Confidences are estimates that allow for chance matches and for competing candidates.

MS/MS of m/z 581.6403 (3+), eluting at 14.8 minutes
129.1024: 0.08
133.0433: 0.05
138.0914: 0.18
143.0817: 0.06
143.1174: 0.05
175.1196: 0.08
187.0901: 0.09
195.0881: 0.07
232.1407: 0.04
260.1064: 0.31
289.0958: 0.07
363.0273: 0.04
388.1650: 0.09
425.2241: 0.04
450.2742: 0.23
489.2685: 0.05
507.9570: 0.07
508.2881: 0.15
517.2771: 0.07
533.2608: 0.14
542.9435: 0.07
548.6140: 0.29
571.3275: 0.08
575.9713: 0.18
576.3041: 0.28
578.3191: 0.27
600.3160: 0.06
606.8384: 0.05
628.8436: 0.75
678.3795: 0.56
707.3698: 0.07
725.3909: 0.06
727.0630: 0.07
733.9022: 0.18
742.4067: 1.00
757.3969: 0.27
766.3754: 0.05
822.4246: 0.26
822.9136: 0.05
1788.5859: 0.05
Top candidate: VC[Carbamidomethyl]QVTGK[Carbamidomethyl]RPVTGNNR - 70%
Neutral mass: 1741.899 Da
Annotation: {"175.1196": "y1+", "757.3969": "y7+", "578.3191": "y10++", "628.8436": "y11++", "678.3795": "y12++", "742.4067": "y13++", "822.4246": "y14++", "548.6140": "y14+++", "260.1064": "b2+", "388.1650": "b3+", "733.9022": "y13-NH3++", "575.9713": "precursor-NH3+++", "289.0958": "internal C[Carbamidomethyl]Q", "133.0433": "Imm-C(cam)", "576.3041": "precursor-NH3+++ 13C"}

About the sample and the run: Sample conditions: method: data-dependent acquisition. The protease here was trypsin. Peptide fragmentation: HCD.